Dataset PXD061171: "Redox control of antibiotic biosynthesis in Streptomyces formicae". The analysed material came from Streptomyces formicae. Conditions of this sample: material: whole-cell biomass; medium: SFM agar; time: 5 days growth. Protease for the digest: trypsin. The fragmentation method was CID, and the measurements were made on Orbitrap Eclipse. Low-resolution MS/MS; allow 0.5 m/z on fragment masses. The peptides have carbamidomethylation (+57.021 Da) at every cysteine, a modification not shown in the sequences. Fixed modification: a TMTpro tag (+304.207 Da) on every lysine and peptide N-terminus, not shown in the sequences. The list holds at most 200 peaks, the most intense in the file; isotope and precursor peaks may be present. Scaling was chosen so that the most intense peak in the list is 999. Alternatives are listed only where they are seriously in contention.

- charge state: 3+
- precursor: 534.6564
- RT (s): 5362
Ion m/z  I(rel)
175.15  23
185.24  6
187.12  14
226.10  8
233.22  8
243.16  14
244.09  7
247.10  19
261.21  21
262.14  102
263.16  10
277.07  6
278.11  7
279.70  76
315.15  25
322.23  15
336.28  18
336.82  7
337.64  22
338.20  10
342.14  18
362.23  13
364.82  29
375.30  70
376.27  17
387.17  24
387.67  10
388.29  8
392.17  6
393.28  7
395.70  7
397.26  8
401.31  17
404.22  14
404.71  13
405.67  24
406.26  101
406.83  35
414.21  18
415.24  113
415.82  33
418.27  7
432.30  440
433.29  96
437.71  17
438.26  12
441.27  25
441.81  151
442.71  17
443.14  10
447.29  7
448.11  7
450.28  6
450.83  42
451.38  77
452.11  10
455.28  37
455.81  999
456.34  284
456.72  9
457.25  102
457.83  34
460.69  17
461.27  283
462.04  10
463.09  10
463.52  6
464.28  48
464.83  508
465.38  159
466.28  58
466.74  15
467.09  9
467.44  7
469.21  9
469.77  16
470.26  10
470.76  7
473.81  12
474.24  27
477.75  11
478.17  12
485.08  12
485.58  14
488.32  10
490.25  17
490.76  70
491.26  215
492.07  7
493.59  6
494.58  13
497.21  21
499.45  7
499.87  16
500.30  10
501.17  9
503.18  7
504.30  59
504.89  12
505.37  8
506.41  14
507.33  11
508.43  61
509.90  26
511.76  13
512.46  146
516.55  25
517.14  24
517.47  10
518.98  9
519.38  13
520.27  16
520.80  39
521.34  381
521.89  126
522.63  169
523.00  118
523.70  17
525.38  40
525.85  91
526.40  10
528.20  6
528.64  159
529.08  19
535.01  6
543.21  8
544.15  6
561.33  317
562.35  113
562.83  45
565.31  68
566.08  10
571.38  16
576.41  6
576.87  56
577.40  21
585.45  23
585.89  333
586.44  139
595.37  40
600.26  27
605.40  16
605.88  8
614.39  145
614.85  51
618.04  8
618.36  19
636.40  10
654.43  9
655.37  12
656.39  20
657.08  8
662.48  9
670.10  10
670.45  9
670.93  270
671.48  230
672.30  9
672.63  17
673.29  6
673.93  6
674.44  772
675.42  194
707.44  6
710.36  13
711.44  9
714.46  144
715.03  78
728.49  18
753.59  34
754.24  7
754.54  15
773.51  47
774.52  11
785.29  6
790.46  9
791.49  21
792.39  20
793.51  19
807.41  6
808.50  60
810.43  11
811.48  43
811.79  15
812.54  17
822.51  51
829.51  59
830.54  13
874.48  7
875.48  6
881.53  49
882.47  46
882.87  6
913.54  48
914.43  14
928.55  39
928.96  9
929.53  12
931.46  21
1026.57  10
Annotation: 175.15 (y(1) +R), 262.14 (y(2) +S), 375.30 (y(3) +L), 432.30 (y(4) +G), 561.33 (y(5) +E), 674.44 (y(6) +I), 773.51 (y(7) +V), 931.46 (y(9) +GT), 461.27 (b(2) +GV), 671.48 (b(4) +PI), 829.51 (b(6) +GT), 928.55 (b(7) +V), 464.83 (b(7)++), 521.34 (b(8)++ +I), 585.89 (b(9)++ +E), 614.39 (b(10)++ +G), 670.93 (b(11)++ +L), 714.46 (b(12)++ +S), 406.26 (b(6)-H2O++), 455.81 (b(7)-H2O++), 512.46 (b(8)-H2O++), 415.24 (b(6)++ or y(4)-NH3), 528.64 (precursor-H2O+++), 376.27 (y(3) isotope), 433.29 (y(4) isotope), 562.35 (y(5) isotope), 672.30 (b(4) isotope), 675.42 (y(6) isotope), 774.52 (y(7) isotope), 830.54 (b(6) isotope)
Sequence: GVPIGTVIEGLSR (confident)
Chemical formula: C65[13C]7H125N17[15N]2O21
Theoretical neutral mass: 1600.9473 Da
Matched intensity: 57%
Backbone bonds with an ion: 9 of 12
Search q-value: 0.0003
From protein: Adenine deaminase (KY5_2662c, A0A291Q7C1)
Location: 101-113
Species: Streptomyces formicae
Measured neutral mass: 1600.947 Da